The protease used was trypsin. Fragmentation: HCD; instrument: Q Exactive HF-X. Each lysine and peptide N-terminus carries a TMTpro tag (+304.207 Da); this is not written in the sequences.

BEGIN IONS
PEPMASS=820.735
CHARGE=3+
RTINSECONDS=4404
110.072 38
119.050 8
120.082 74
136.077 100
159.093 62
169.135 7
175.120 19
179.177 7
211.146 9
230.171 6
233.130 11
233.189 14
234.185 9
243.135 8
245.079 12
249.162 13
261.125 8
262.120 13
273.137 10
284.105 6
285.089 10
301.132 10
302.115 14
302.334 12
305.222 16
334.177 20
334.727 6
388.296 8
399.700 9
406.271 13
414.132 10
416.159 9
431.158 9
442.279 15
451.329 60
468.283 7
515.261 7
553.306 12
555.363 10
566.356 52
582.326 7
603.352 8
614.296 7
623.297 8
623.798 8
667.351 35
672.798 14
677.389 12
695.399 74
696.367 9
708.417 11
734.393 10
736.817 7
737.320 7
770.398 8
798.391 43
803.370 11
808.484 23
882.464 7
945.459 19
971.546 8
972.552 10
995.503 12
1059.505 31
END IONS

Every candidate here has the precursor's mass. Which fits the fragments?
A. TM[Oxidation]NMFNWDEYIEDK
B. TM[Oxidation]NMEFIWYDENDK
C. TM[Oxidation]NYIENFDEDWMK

A = TM[Oxidation]NMFNWDEYIEDK. b and y ion matches: 10 for A, 5 for B and 3 for C.

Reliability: secure
Interpreted peaks: 136.077: imm. Y, 120.082: imm. F, 695.399: y3, 159.093: imm. W, 451.329: y1, 566.356: y2, 798.391: b4, 667.351: b3, 1059.505: b6, 808.484: y4, 945.459: b5, 302.115: internal-WD, 406.271: b1, 262.120: internal-FN, 245.079: internal-DE, 553.306: b2, 677.389: y3-18, 995.503: b6-64, 734.393: b4-64, 273.137: internal-NW-28, 301.132: internal-NW, 431.158: internal-WDE, 416.159: internal-NWD, 603.352: b3-64, 971.546: y5, 770.398: a4, 243.135: internal-IE